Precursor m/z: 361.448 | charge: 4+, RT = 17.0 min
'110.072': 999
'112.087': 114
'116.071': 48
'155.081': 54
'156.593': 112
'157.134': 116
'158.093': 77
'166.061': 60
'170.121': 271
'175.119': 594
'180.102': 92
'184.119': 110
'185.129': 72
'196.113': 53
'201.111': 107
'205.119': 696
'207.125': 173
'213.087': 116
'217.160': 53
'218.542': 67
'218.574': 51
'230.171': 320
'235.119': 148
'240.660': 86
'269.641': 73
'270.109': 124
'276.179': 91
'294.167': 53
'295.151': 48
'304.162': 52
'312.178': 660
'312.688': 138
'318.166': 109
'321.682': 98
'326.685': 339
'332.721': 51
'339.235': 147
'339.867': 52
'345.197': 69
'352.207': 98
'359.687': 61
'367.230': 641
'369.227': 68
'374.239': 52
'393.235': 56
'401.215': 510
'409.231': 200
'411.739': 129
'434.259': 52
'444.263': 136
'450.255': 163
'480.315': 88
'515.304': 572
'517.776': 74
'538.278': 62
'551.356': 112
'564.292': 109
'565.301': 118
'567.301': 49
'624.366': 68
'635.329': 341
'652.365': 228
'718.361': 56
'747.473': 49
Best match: (tmt)-DVAHLGPDPHR (confidence 99%)
Intensity explained: 57% | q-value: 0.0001 | Organism: Rattus norvegicus | Stretches of unproven order: L5-G6, P7-D8
Peaks accounted for: 110.072 imm(H); 112.087 imm(R-NH3); 155.081 int. GP; 156.593 y2++; 158.093 y1-NH3; 175.119 y1; 205.119 y3++; 207.125 int. PH-CO; 213.087 int. PD; 230.171 whole tag; 235.119 int. PH; 270.109 int. GPD; 294.167 y2-H2O; 295.151 y2-NH3; 312.178 y2; 326.685 b4++; 345.197 b1; 409.231 y3; 411.739 b6++; 444.263 b2; 515.304 b3; 517.776 b8++; 624.366 a4; 652.365 b4
Another precursor seems to contribute: (tmt)-HLALM(ox)PHPER (4+, m/z 362.20): 304.162 y2; 401.215 y3; 480.315 b2; 538.278 y4; 551.356 b3; 635.329 y5

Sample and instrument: Sample source (organism): Rattus norvegicus. The sample: material: adenohypophysis; multiplexed conditions: negative control and GnRH (gonadorelin) treated. Digestion protease: trypsin. Recorded with HCD fragmentation (instrument: Q Exactive HF).